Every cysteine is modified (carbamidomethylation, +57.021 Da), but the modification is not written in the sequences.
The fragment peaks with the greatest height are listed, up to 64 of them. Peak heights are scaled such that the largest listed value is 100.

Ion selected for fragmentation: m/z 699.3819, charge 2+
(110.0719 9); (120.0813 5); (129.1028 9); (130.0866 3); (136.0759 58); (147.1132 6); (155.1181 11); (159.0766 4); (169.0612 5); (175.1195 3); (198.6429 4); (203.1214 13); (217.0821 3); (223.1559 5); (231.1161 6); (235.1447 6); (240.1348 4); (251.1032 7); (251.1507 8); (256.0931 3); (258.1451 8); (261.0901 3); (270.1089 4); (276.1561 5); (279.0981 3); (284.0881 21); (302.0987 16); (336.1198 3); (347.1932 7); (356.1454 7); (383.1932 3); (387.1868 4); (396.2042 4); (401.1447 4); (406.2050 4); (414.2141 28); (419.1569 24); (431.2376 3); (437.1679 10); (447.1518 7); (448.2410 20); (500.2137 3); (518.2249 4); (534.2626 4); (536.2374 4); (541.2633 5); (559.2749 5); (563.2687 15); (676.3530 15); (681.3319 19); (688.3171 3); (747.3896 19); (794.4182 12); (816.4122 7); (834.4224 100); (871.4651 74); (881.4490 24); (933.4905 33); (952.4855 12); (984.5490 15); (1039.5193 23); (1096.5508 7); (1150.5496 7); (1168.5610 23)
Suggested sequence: YIHLPLTEAANR - 90%
Mods: none
Mass error: +2.1 ppm
Cleavages seen: 4 of 11
Labelled peaks:
(110.0719 9) (immonium H); (120.0813 5) (none); (129.1028 9) (none); (130.0866 3) (none); (136.0759 58) (immonium Y); (147.1132 6) (none); (155.1181 11) (none); (159.0766 4) (none); (169.0612 5) (none); (175.1195 3) (y1); (198.6429 4) (none); (203.1214 13) (none); (217.0821 3) (none); (223.1559 5) (none); (231.1161 6) (none); (235.1447 6) (none); (240.1348 4) (none); (251.1032 7) (none); (251.1507 8) (none); (256.0931 3) (none); (258.1451 8) (none); (261.0901 3) (none); (270.1089 4) (none); (276.1561 5) (none); (279.0981 3) (none); (284.0881 21) (none); (302.0987 16) (none); (336.1198 3) (none); (347.1932 7) (none); (356.1454 7) (none); (383.1932 3) (none); (387.1868 4) (none); (396.2042 4) (b3-H2O); (401.1447 4) (none); (406.2050 4) (none); (414.2141 28) (b3); (419.1569 24) (none); (431.2376 3) (y4); (437.1679 10) (none); (447.1518 7) (none); (448.2410 20) (none); (500.2137 3) (none); (518.2249 4) (none); (534.2626 4) (none); (536.2374 4) (none); (541.2633 5) (none); (559.2749 5) (none); (563.2687 15) (none); (676.3530 15) (none); (681.3319 19) (none); (688.3171 3) (none); (747.3896 19) (none); (794.4182 12) (none); (816.4122 7) (none); (834.4224 100) (none); (871.4651 74) (y8); (881.4490 24) (none); (933.4905 33) (none); (952.4855 12) (none); (984.5490 15) (y9); (1039.5193 23) (none); (1096.5508 7) (none); (1150.5496 7) (none); (1168.5610 23) (none)

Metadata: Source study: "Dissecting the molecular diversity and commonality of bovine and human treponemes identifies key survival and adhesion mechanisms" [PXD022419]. The enzyme used for digestion was trypsin. For these measurements the instrument was Q Exactive.